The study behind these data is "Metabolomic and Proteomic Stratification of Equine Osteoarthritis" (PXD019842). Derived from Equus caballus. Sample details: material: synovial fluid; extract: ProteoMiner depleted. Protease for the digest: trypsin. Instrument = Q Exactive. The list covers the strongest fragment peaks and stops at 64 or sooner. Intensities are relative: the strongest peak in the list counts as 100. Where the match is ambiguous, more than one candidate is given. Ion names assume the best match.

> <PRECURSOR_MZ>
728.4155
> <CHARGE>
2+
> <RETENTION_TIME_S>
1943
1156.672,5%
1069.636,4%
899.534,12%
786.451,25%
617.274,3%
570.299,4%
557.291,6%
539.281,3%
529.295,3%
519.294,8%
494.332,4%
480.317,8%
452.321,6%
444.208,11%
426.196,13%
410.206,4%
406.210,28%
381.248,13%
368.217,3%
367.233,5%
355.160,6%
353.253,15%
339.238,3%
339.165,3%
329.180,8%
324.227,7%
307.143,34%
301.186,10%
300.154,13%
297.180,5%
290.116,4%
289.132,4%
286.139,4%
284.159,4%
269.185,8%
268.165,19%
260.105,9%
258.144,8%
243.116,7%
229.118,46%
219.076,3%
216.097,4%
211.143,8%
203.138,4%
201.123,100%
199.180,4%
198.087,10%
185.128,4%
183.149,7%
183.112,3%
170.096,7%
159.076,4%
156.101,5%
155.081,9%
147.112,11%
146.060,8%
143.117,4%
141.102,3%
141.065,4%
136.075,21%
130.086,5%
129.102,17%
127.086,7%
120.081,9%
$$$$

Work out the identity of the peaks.
127.086,int GP-CO
129.102,y(1)-H2O
130.086,y(1)-NH3
141.065,int AS-H2O
147.112,y(1)
155.081,int GP
159.076,int AS
183.149,int PL-CO
185.128,int IA
198.087,int ASG-H2O
201.123,a(2)
211.143,int PL
216.097,int ASG
229.118,b(2)
258.144,int SGL
260.105,int VC[Carbamidomethyl]
268.165,int IGP
289.132,y(2)-H2O
290.116,y(2)-NH3
300.154,b(3)
307.143,y(2)
324.227,int PLI
329.180,int IASG
381.248,int LIGP
406.210,y(3)
426.196,b(5)-H2O
444.208,b(5)
519.294,y(4)
529.295,a(6)
539.281,b(6)-H2O
557.291,b(6)
786.451,y(7)
899.534,y(8)
1069.636,y(10)
1156.672,y(11)

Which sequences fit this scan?
DIASGLIGPLIVC[Carbamidomethyl]K
Probability correct: 0.99